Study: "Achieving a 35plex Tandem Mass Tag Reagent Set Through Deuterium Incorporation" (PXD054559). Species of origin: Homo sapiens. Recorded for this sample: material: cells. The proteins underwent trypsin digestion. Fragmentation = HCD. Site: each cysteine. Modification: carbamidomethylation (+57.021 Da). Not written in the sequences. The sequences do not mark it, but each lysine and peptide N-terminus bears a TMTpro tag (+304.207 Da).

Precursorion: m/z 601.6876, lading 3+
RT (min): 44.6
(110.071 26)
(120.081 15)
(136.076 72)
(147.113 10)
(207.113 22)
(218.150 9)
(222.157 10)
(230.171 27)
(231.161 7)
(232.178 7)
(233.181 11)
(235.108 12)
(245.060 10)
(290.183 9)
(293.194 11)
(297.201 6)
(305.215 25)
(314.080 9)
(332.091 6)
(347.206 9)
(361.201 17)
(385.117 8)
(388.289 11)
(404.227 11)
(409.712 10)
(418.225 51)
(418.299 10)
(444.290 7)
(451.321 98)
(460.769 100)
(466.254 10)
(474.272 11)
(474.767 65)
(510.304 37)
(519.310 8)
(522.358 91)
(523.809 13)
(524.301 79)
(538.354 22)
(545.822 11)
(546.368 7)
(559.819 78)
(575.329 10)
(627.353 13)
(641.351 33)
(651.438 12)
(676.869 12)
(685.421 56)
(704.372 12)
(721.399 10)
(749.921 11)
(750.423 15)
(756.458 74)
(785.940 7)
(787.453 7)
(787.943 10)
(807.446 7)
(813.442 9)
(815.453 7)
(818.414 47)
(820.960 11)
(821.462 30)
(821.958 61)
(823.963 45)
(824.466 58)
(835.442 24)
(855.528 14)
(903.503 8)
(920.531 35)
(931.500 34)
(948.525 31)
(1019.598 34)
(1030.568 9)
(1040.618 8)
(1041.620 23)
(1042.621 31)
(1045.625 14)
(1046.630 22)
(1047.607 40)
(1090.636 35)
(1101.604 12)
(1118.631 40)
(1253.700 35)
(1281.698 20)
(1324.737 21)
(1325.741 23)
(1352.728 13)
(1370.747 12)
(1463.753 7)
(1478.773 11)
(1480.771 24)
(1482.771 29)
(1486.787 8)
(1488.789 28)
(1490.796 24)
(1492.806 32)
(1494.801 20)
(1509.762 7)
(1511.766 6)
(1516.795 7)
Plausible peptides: {"RMENLVAYAK": "high"}
Modified residues: only the fixed ones
Formula: C68[13C]14H137N17[15N]4O21S
Theoretical neutral mass: 1802.0370 Da
Matched intensity: 53%
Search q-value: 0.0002
Source protein: CREB-binding protein (CREBBP, Q92793)
Location: 625-634
Residues the ladder does not order: M2-E3
Identified fragments:
y1+	451.321
y2+	522.358
y3+	685.421
y4+	756.458
y5+	855.528
b1++	231.161
b3+	721.399
b3++	361.201
b4+	835.442
b4++	418.225
b5+	948.525
b5++	474.767
b6++	524.301
b7+	1118.631
b7++	559.819
b8+	1281.698
b8++	641.351
b9+	1352.728
b9++	676.869
y9-H2O+	1324.737
b2-NH3+	575.329
b3-NH3+	704.372
b4-NH3+	818.414
b4-NH3++	409.712
b5-NH3+	931.500
b5-NH3++	466.254
b6-NH3+	1030.568
b7-NH3+	1101.604
a4+	807.446
a5+	920.531
a7+	1090.636
a8+	1253.700
int. AY-CO	207.113
int. AY	235.108
imm Y	136.076
cleaved tag	305.215
y9-H2O+ 13C	1325.741